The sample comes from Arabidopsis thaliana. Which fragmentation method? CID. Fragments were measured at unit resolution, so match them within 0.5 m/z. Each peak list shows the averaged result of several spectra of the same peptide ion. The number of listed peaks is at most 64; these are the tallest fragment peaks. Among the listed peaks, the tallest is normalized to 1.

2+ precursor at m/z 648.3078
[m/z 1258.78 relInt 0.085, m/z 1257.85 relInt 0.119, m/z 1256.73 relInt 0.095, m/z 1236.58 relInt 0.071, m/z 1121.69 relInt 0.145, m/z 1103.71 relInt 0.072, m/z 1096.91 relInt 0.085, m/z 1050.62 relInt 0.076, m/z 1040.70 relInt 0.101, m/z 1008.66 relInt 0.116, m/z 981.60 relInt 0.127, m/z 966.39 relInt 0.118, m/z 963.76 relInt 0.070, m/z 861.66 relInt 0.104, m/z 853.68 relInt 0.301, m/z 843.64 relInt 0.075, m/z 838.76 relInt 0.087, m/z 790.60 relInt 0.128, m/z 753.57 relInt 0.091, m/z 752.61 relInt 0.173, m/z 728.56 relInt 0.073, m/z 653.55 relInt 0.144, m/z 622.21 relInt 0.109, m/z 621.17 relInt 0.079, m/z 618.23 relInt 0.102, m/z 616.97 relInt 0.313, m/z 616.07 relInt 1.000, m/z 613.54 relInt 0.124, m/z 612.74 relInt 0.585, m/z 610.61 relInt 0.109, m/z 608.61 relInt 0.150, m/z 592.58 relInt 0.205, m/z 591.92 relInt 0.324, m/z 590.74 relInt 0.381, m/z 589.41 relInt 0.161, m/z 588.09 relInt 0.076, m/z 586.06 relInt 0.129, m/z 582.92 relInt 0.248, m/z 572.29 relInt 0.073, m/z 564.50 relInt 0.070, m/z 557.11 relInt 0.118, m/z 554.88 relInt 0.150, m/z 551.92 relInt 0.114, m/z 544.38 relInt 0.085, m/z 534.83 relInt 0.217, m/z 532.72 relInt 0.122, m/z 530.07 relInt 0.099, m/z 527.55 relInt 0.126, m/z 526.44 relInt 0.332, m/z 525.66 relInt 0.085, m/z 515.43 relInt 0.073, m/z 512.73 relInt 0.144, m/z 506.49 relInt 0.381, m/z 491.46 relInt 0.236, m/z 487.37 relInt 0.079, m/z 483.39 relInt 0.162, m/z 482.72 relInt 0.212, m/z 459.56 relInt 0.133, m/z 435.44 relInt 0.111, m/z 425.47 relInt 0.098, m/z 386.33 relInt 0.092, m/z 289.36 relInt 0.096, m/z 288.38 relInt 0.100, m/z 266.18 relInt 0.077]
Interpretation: [+42.0106]-ANSQTVM[+15.9949]AM[+15.9949]IR
Estimated confidence: 99%
PTMs: acetylation on the N-terminus, oxidation on M7 and oxidation on M9
Chemical formula: C51H90N16O19S2
Monoisotopic mass: 1294.6010 Da
Share of listed intensity explained: 30%
From protein: Probable proteasome inhibitor (At3g53970, Q9M330)
Protein positions: 2-12
Protein's organism: Arabidopsis thaliana
Assigned peaks: y2 (288.38) | b4-H2O (425.47) | y3 (435.44) | y8²⁺ (491.46) | y4 (506.49) | b5-H2O (526.44) | b5-H2O M+1 (527.55) | b5 (544.38) | y5 (653.55) | y6 (752.61) | y6 M+1 (753.57) | b7 (790.60) | b8-H2O (843.64) | y7 (853.68) | b8 (861.66) | y8-H2O (963.76) | y8 (981.60) | b9 (1008.66) | y9-H2O (1050.62) | b10-H2O (1103.71) | b10 (1121.69)